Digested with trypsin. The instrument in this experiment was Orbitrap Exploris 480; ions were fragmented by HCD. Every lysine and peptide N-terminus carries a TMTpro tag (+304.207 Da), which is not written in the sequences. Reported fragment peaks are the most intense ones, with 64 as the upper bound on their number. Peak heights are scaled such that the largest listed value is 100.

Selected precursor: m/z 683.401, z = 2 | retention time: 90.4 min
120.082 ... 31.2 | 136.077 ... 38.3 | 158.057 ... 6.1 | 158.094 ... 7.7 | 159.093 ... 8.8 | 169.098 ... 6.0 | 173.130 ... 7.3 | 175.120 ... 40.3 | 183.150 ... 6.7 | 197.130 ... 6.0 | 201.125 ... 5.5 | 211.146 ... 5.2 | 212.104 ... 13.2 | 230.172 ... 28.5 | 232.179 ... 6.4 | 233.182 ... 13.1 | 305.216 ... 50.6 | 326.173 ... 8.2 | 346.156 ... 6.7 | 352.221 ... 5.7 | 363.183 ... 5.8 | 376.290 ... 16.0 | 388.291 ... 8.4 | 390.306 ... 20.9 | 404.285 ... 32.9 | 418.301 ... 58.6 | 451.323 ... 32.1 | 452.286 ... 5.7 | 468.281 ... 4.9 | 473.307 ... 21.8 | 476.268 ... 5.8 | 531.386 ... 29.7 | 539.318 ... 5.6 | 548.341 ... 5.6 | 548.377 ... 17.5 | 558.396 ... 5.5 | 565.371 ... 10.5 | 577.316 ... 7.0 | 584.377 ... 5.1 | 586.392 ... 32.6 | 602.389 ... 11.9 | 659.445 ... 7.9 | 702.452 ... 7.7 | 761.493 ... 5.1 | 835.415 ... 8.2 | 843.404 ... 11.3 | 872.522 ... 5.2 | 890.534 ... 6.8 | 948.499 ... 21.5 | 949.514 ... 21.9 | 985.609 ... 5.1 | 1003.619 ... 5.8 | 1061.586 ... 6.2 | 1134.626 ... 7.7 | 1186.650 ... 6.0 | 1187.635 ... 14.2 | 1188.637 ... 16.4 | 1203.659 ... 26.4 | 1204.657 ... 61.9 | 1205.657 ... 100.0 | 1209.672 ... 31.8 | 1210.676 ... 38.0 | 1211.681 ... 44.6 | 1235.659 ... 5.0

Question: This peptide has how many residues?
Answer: The peptide is 10 residues long.

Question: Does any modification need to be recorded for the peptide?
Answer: No, none.

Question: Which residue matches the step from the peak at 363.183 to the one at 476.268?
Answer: The difference is 113.085, which corresponds to leucine or isoleucine (L/I), residue mass 113.084.

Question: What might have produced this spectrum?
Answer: ILGNSTLMGR
Assignment confidence: very high

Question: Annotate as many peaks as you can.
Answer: y1-NH3 at 158.094, y1 at 175.120, tag ion at 305.216, y3-NH3 at 346.156, y3 at 363.183, a1 at 390.306, b1 at 418.301, y4 at 476.268, b2 at 531.386, y5 at 577.316, b4 at 702.452, y8 at 835.415, b6-H2O at 872.522, b6 at 890.534, y9 at 948.499, b7-H2O at 985.609, b7 at 1003.619

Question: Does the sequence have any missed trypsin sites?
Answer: No missed sites.